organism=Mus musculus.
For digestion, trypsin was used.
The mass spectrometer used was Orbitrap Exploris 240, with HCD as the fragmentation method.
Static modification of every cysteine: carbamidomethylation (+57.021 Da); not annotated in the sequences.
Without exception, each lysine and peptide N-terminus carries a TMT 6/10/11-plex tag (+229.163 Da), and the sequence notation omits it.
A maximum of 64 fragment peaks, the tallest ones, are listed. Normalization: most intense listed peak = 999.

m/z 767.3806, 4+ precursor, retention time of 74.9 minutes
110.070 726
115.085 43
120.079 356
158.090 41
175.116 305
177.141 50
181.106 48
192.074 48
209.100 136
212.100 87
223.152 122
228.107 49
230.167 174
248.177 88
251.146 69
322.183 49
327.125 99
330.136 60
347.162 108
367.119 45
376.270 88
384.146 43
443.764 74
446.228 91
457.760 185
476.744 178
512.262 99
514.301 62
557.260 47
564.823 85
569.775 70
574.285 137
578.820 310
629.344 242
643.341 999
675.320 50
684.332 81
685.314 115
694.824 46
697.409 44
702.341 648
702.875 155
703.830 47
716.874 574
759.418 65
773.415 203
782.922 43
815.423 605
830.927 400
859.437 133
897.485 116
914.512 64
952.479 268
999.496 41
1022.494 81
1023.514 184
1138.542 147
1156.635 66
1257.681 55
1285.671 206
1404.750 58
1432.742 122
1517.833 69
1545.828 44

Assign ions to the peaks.
175.116 is y1; 347.162 is y3; 446.228 is y4; 574.285 is y5; 702.341 is y6; 815.423 is y7; 952.479 is y8; 476.744 is y8^2; 1023.514 is y9; 512.262 is y9^2; 1138.542 is y10; 569.775 is y10^2; 675.320 is y12^2; 703.830 is y13^2; 914.512 is b6; 457.760 is b6^2; 514.301 is b7^2; 1156.635 is b8; 578.820 is b8^2; 1285.671 is b9; 643.341 is b9^2; 1432.742 is b10; 716.874 is b10^2; 1545.828 is b11; 773.415 is b11^2; 830.927 is b12^2; 859.437 is b13^2; 1022.494 is b16^2; 158.090 is y1-NH3; 330.136 is y3-NH3; 557.260 is y5-NH3; 684.332 is y6-H2O; 685.314 is y6-NH3; 694.824 is y13-H2O^2; 697.409 is b4-NH3; 897.485 is b6-NH3; 1257.681 is a9; 1404.750 is a10; 1517.833 is a11; 181.106 is int. AH-CO; 209.100 is int. AH; 212.100 is int. PN; 223.152 is int. HI-CO; 251.146 is int. HI; 322.183 is int. AHI; 327.125 is int. PNN(+0.98); 384.146 is int. N(+0.98)GPN; 110.070 is immonium H; 120.079 is immonium F; 230.167 is tag ion

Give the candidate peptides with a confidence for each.
1. TNRLAELEEFIN(+0.98)GPNN(+0.98)AHIQQVGDR | 99%